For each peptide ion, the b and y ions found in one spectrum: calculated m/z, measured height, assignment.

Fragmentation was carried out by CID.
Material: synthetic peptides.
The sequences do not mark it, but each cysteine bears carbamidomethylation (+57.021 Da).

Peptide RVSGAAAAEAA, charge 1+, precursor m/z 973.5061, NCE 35
343.209/1.0 [b3+]
400.230/2.0 [b4+]
471.267/4.0 [b5+]
542.305/5.0 [b6+]
613.342/6.0 [b7+]
684.379/10.0 [b8+]
718.337/2.0 [y9+]
813.421/100.0 [b9+]
817.405/3.0 [y10+]
884.458/24.0 [b10+]

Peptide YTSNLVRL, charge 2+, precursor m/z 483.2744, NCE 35
265.118/36.0 [b2+]
288.203/30.0 [y2+]
351.219/3.0 [y6++]
352.150/2.0 [b3+]
387.271/41.0 [y3+]
401.743/2.0 [y7++]
417.727/37.0 [b7++]
466.193/27.0 [b4+]
500.355/11.0 [y4+]
579.277/13.0 [b5+]
614.398/12.0 [y5+]
678.346/7.0 [b6+]
701.430/100.0 [y6+]
802.478/8.0 [y7+]
834.447/6.0 [b7+]

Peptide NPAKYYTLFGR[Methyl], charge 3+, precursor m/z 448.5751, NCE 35
197.116/8.0 [y3++]
212.103/5.0 [b2+]
246.156/25.0 [y2+]
253.658/15.0 [y4++]
283.140/2.0 [b3+]
304.182/4.0 [y5++]
369.184/8.0 [b6++]
385.713/1.0 [y6++]
393.224/100.0 [y3+]
411.235/16.0 [b4+]
419.708/24.0 [b7++]
467.245/38.0 [y7++]
476.250/24.0 [b8++]
506.309/27.0 [y4+]
531.293/8.0 [y8++]
549.785/7.0 [b9++]
566.811/20.0 [y9++]
607.356/8.0 [y5+]
615.338/10.0 [y10++]
737.362/4.0 [b6+]
838.409/8.0 [b7+]
951.493/4.0 [b8+]

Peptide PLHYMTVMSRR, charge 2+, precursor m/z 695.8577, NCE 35
321.657/3.8 [b5++]
324.684/3.8 [y5++]
331.220/1.9 [y2+]
348.203/26.4 [b3+]
375.208/5.7 [y6++]
418.252/7.6 [y3+]
421.715/1.9 [b7++]
487.235/1.9 [b8++]
511.266/18.9 [b4+]
522.260/11.3 [y8++]
530.751/5.7 [b9++]
549.293/17.0 [y4+]
590.789/100.0 [y9++]
608.802/11.3 [b10++]
642.307/32.1 [b5+]
647.331/34.0 [y10++]
648.361/13.2 [y5+]
743.354/7.6 [b6+]
749.409/15.1 [y6+]
842.423/11.3 [b7+]
880.449/17.0 [y7+]
973.463/9.4 [b8+]
1043.512/20.8 [y8+]
1060.495/3.8 [b9+]
1180.571/3.8 [y9+]
1216.597/60.4 [b10+]

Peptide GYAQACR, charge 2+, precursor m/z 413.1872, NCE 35
175.119/21.8 [y1+]
221.092/53.9 [b2+]
267.626/6.4 [y4++]
292.129/39.7 [b3+]
303.145/35.9 [y5++]
335.150/56.4 [y2+]
384.677/43.6 [y6++]
406.187/100.0 [y3+]
420.188/3.8 [b4+]
491.225/14.1 [b5+]
534.245/52.6 [y4+]
605.282/93.6 [y5+]
651.255/15.4 [b6+]